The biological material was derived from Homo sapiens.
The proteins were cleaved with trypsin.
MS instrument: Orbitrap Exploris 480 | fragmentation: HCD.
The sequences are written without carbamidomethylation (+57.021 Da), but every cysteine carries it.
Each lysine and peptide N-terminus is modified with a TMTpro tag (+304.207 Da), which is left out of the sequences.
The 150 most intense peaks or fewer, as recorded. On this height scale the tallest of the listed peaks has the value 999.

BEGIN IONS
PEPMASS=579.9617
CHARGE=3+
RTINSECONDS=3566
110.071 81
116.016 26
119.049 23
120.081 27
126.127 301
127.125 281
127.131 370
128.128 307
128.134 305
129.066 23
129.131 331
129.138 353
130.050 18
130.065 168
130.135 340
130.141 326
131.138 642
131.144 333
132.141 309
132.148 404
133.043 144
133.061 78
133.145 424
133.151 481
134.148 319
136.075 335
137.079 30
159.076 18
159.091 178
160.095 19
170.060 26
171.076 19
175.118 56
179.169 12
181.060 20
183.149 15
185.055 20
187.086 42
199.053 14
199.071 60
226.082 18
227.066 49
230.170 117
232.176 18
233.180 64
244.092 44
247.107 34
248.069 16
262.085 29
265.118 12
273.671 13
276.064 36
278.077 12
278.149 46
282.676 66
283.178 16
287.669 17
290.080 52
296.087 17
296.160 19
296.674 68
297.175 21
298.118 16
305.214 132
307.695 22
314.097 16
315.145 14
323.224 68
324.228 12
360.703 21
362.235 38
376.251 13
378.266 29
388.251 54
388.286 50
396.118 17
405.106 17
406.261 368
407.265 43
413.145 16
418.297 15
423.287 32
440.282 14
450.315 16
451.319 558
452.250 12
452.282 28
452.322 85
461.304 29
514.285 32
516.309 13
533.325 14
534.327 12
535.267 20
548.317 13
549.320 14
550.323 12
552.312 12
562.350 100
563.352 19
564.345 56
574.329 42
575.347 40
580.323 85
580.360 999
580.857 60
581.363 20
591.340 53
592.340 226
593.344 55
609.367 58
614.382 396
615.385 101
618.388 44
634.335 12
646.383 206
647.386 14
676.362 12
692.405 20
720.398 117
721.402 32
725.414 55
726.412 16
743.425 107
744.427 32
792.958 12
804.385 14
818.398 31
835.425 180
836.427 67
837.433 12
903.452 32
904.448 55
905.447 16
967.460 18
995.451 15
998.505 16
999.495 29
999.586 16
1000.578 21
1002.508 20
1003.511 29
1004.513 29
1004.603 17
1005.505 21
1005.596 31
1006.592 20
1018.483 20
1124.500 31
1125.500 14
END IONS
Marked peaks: 451.319 = y1 +K | 614.382 = y2 +Y | 307.695 = y2++ | 743.425 = y3 +E | 903.452 = y4 +C | 1018.483 = y5 +D | 406.261 = b1 +T | 592.340 = b2 +W | 720.398 = b3 +Q | 835.425 = b4 +D | 995.451 = b5 +C | 1124.500 = b6 +E | 725.414 = y3-H2O | 574.329 = b2-H2O | 818.398 = b4-NH3 | 378.266 = a1 | 564.345 = a2 | 692.405 = a3 | 967.460 = a5 | 244.092 = int QD | 248.069 = int DC-CO | 262.085 = int CE-CO | 276.064 = int DC | 290.080 = int CE | 315.145 = int WQ | 405.106 = int DCE | 133.043 = imm. C(cam) | 136.075 = imm. Y | 159.091 = imm. W | 305.214 = tag ion | 126.127 = tag reporter | 127.125 = tag reporter | 127.131 = tag reporter | 128.128 = tag reporter | 128.134 = tag reporter | 129.131 = tag reporter | 129.138 = tag reporter | 130.135 = tag reporter | 130.141 = tag reporter | 131.138 = tag reporter | 131.144 = tag reporter | 132.141 = tag reporter | 132.148 = tag reporter | 133.145 = tag reporter | 133.151 = tag reporter | 134.148 = tag reporter | 137.079 = imm. Y 13C | 160.095 = imm. W 13C | 407.265 = b1 13C | 452.322 = y1 13C | 593.344 = b2 13C | 615.385 = y2 13C | 721.402 = b3 13C | 726.412 = y3-H2O 13C | 744.427 = y3 13C | 836.427 = b4 13C | 837.433 = b4 13C2 | 1125.500 = b6 13C
Proposed peptide: TWQDCEYK
Conf.: confident
Modified residues: only the fixed ones | Chemical formula: C65[13C]14H118N14[15N]4O23S | Calculated mass: 1736.8689 Da | Explained intensity: 71% | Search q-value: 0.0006 | Protein's organism: Homo sapiens | Neutral mass: 1736.863 Da | Residues whose order the peaks leave open: none